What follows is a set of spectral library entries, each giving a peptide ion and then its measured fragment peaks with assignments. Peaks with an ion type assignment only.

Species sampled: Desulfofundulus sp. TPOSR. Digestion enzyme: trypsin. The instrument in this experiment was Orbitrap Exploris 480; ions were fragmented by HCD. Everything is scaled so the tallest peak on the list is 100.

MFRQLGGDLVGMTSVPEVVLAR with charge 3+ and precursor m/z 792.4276
* m/z:101.071; rel:17; assignment:immonium Q
* m/z:102.056; rel:6; assignment:immonium E
* m/z:104.053; rel:13; assignment:immonium M
* m/z:120.081; rel:15; assignment:immonium F
* m/z:175.120; rel:4; assignment:y(1)
* m/z:228.137; rel:4; assignment:LGG internal
* m/z:326.172; rel:7; assignment:VPE internal
* m/z:330.168; rel:11; assignment:b(5)-NH3²⁺
* m/z:392.243; rel:12; assignment:y(7)²⁺
* m/z:453.219; rel:5; assignment:b(8)²⁺
* m/z:458.310; rel:4; assignment:y(4)
* m/z:509.765; rel:8; assignment:b(9)²⁺
* m/z:557.381; rel:8; assignment:y(5)
* m/z:559.296; rel:5; assignment:b(10)²⁺
* m/z:587.806; rel:9; assignment:b(11)²⁺
* m/z:686.413; rel:4; assignment:y(6)
* m/z:783.476; rel:100; assignment:y(7)
* m/z:882.545; rel:10; assignment:y(8)
* m/z:905.434; rel:20; assignment:b(8)
* m/z:962.527; rel:4; assignment:y(19)-NH3²⁺
* m/z:969.576; rel:25; assignment:y(9)
* m/z:1018.518; rel:20; assignment:b(9)
* m/z:1070.628; rel:17; assignment:y(10)
* m/z:1117.592; rel:18; assignment:b(10)
* m/z:1174.615; rel:18; assignment:b(11)
* m/z:1258.682; rel:15; assignment:y(12)
* m/z:1475.738; rel:4; assignment:b(14)-H2O
Probability: 99%

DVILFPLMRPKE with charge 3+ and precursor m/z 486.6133
* m/z:120.081; rel:26; assignment:immonium F
* m/z:187.109; rel:85; assignment:y(3)²⁺
* m/z:199.181; rel:27; assignment:IL-CO internal
* m/z:215.103; rel:34; assignment:b(2)
* m/z:227.177; rel:27; assignment:IL internal
* m/z:233.167; rel:19; assignment:LF-CO internal
* m/z:261.160; rel:7; assignment:LF internal
* m/z:435.749; rel:100; assignment:y(7)²⁺
* m/z:509.282; rel:29; assignment:y(8)²⁺
* m/z:660.352; rel:24; assignment:y(5)
* m/z:773.439; rel:22; assignment:y(6)
* m/z:870.492; rel:80; assignment:y(7)
* m/z:1017.561; rel:15; assignment:y(8)
Probability: 99%

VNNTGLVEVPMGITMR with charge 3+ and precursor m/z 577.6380
* m/z:102.056; rel:15; assignment:immonium E
* m/z:129.115; rel:4; assignment:immonium R
* m/z:175.120; rel:6; assignment:y(1)
* m/z:311.139; rel:4; assignment:b(3)-NH3
* m/z:403.208; rel:42; assignment:y(7)²⁺
* m/z:407.207; rel:6; assignment:y(3)
* m/z:520.293; rel:4; assignment:y(4)
* m/z:581.311; rel:4; assignment:b(6)-H2O
* m/z:582.290; rel:11; assignment:b(6)-NH3
* m/z:599.316; rel:9; assignment:b(6)
* m/z:681.365; rel:8; assignment:b(7)-NH3
* m/z:708.357; rel:35; assignment:y(6)
* m/z:805.409; rel:100; assignment:y(7)
* m/z:809.415; rel:5; assignment:b(8)-H2O
* m/z:810.407; rel:14; assignment:b(8)-NH3
* m/z:827.426; rel:11; assignment:b(8)
* m/z:926.485; rel:4; assignment:b(9)
* m/z:1033.519; rel:6; assignment:y(9)
Probability: 99%

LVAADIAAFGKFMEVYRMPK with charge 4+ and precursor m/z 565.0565
* m/z:120.081; rel:25; assignment:immonium F
* m/z:129.103; rel:25; assignment:y(1)-H2O
* m/z:185.166; rel:100; assignment:a(2)
* m/z:213.161; rel:28; assignment:b(2)
* m/z:258.110; rel:45; assignment:AAD internal
* m/z:470.263; rel:17; assignment:b(5)
* m/z:558.962; rel:14; assignment:y(14)³⁺
* m/z:694.371; rel:18; assignment:y(5)
* m/z:766.899; rel:34; assignment:y(12)²⁺
* m/z:793.441; rel:14; assignment:y(6)
* m/z:802.414; rel:29; assignment:y(13)²⁺
* m/z:837.928; rel:71; assignment:y(14)²⁺
* m/z:894.476; rel:28; assignment:y(15)²⁺
* m/z:922.494; rel:15; assignment:y(7)
* m/z:951.994; rel:22; assignment:y(16)²⁺
* m/z:1200.600; rel:22; assignment:y(9)
Probability: 99%

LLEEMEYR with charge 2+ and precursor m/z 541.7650
* m/z:102.056; rel:9; assignment:immonium E
* m/z:104.053; rel:74; assignment:immonium M
* m/z:136.077; rel:7; assignment:immonium Y
* m/z:158.093; rel:9; assignment:y(1)-NH3
* m/z:175.120; rel:32; assignment:y(1)
* m/z:199.182; rel:57; assignment:a(2)
* m/z:227.177; rel:20; assignment:b(2)
* m/z:338.184; rel:16; assignment:y(2)
* m/z:598.268; rel:20; assignment:y(4)
* m/z:727.315; rel:29; assignment:y(5)
* m/z:838.345; rel:11; assignment:y(6)-H2O
* m/z:856.355; rel:100; assignment:y(6)
* m/z:969.441; rel:25; assignment:y(7)
Probability: 99%

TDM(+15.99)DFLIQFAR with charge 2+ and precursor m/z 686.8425
* m/z:120.082; rel:18; assignment:immonium F
* m/z:175.120; rel:17; assignment:y(1)
* m/z:189.088; rel:9; assignment:a(2)
* m/z:199.073; rel:5; assignment:b(2)-H2O
* m/z:217.083; rel:17; assignment:b(2)
* m/z:246.157; rel:11; assignment:y(2)
* m/z:364.121; rel:9; assignment:b(3)
* m/z:378.095; rel:11; assignment:DM(+15.99)D internal
* m/z:393.226; rel:27; assignment:y(3)
* m/z:410.140; rel:16; assignment:M(+15.99)DF internal
* m/z:415.146; rel:5; assignment:b(4)-CH4SO
* m/z:461.134; rel:13; assignment:b(4)-H2O
* m/z:479.144; rel:22; assignment:b(4)
* m/z:504.262; rel:4; assignment:y(4)-NH3
* m/z:521.285; rel:77; assignment:y(4)
* m/z:523.221; rel:4; assignment:M(+15.99)DFL internal
* m/z:562.220; rel:7; assignment:b(5)-CH4SO
* m/z:598.223; rel:9; assignment:a(5)
* m/z:608.206; rel:6; assignment:b(5)-H2O
* m/z:626.215; rel:10; assignment:b(5)
* m/z:634.370; rel:97; assignment:y(5)
* m/z:654.836; rel:6; assignment:prec-CH4SO²⁺
* m/z:721.288; rel:6; assignment:b(6)-H2O
* m/z:739.294; rel:9; assignment:b(6)
* m/z:747.454; rel:100; assignment:y(6)
* m/z:894.525; rel:58; assignment:y(7)
* m/z:1009.552; rel:69; assignment:y(8)
* m/z:1092.589; rel:16; assignment:y(9)-CH4SO
* m/z:1156.591; rel:10; assignment:y(9)
Probability: 90%